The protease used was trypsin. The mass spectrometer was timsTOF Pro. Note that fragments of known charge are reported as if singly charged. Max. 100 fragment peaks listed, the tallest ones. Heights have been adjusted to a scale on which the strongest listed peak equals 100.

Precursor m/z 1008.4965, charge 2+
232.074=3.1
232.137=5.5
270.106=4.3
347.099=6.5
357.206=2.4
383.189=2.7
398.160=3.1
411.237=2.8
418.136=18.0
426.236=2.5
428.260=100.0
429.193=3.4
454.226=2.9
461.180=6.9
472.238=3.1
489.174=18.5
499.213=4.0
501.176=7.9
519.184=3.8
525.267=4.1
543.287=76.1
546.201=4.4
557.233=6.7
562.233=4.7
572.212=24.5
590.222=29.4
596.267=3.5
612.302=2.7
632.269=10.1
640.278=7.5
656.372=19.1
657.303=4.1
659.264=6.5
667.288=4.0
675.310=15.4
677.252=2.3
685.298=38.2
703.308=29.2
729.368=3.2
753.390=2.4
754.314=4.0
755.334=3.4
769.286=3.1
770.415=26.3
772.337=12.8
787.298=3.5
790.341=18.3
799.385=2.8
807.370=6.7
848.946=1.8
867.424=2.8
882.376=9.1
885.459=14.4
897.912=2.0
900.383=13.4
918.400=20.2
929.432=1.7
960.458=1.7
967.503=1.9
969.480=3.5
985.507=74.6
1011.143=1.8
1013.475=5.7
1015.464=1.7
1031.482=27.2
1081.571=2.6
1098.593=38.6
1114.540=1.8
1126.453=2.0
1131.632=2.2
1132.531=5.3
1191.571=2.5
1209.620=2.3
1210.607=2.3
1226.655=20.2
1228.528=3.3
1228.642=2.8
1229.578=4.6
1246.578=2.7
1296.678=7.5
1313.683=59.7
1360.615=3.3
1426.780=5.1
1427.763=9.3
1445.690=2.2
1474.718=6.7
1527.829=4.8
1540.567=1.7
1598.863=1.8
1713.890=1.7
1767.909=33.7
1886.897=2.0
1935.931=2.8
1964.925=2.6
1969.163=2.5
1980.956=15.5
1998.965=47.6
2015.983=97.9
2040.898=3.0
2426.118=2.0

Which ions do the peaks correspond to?
232.137 [y2+] | 428.260 [y4+] | 543.287 [y5+] | 656.372 [y6+] | 770.415 [y7+] | 985.507 [y9+] | 1098.593 [y10+] | 1226.655 [y11+] | 1313.683 [y12+] | 1426.780 [y13+] | 1527.829 [y14+] | 1598.863 [y15+] | 1713.890 [y16+] | 232.074 [b2+] | 418.136 [b4+] | 489.174 [b5+] | 590.222 [b6+] | 703.308 [b7+] | 790.341 [b8+] | 918.400 [b9+] | 1031.482 [b10+] | 1132.531 [b11+] | 1246.578 [b12+] | 1360.615 [b13+] | 411.237 [y4-NH3+] | 753.390 [y7-NH3+] | 867.424 [y8-NH3+] | 967.503 [y9-H2O+] | 1081.571 [y10-NH3+] | 1209.620 [y11-NH3+] | 1296.678 [y12-NH3+] | 1767.909 [y17-NH3+] | 572.212 [b6-H2O+] | 685.298 [b7-H2O+] | 772.337 [b8-H2O+] | 900.383 [b9-H2O+] | 1013.475 [b10-H2O+] | 1114.540 [b11-H2O+] | 461.180 [a5+] | 562.233 [a6+] | 675.310 [a7+] | 2015.983 [parent+]

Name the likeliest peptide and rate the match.
AC[Carbamidomethyl]ADATLSQITNNIDPVGR 0.99

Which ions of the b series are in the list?
b2, b4, b5, b6, b7, b8, b9, b10, b11, b12 and b13.

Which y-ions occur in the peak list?
y2, y4, y5, y6, y7, y9, y10, y11, y12, y13, y14, y15 and y16.